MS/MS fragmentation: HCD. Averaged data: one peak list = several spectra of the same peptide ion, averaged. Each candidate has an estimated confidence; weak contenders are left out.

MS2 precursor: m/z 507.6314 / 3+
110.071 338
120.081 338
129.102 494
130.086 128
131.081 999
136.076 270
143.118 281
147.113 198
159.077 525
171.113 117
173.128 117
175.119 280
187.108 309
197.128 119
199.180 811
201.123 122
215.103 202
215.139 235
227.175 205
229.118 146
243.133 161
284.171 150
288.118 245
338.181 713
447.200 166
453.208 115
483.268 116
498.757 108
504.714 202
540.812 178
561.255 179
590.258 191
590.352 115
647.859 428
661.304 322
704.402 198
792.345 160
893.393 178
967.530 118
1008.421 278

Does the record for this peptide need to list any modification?
Nope.

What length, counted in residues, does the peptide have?
The peptide has 13 residues.

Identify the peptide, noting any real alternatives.
LLDVLDKQLAQHK (99%)

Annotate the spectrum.
199.18,a2
129.10,y1-H2O
647.86,y11²⁺
110.07,immonium H
227.18,b2
147.11,y1
704.40,y12²⁺
540.81,y9²⁺
284.17,y2
130.09,y1-NH3
967.53,y8
483.27,y4
590.35,y10²⁺